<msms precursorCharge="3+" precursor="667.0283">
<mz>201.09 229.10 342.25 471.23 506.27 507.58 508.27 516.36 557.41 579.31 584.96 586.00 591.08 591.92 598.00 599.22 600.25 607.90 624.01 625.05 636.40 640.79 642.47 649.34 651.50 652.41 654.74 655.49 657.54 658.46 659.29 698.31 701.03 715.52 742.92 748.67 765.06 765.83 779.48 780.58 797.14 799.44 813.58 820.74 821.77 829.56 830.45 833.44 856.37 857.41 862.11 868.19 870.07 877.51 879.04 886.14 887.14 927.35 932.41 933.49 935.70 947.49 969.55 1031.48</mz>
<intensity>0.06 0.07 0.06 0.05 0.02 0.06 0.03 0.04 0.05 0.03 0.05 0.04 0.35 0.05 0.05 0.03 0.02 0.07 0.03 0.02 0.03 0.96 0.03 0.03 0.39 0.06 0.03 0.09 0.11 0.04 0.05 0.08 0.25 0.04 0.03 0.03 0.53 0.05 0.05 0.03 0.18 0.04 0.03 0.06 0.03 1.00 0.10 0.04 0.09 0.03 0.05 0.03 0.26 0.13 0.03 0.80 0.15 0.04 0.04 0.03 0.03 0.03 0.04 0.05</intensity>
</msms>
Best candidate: DLLEQVSTVVQKPSQEAK
Confidence: 0.99
Modifications: none
Elemental formula: C86H147N23O31
Calculated monoisotopic mass: 1998.0633 Da
Error: -0.1 ppm
Matched intensity: 51%
Assignments:
- y15++, 829.56
- y16++, 886.14
- y14++, 765.06
- y12++, 651.50
- y16+++, 591.08
- y13++, 701.03
- b6, 698.31
- b2, 229.10
- y11++, 607.90
- b3, 342.25
- b4, 471.23
- y6, 659.29
- y10++, 557.41

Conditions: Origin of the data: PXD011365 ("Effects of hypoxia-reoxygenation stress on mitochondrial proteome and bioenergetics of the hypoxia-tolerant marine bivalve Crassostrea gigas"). Taxonomy: Magallana gigas. Sample conditions: material: gill mitochondria; extract: phosphoprotein-enriched mitochondrial proteins. The protease here was trypsin. Expect fragment mass errors of up to 0.5 m/z.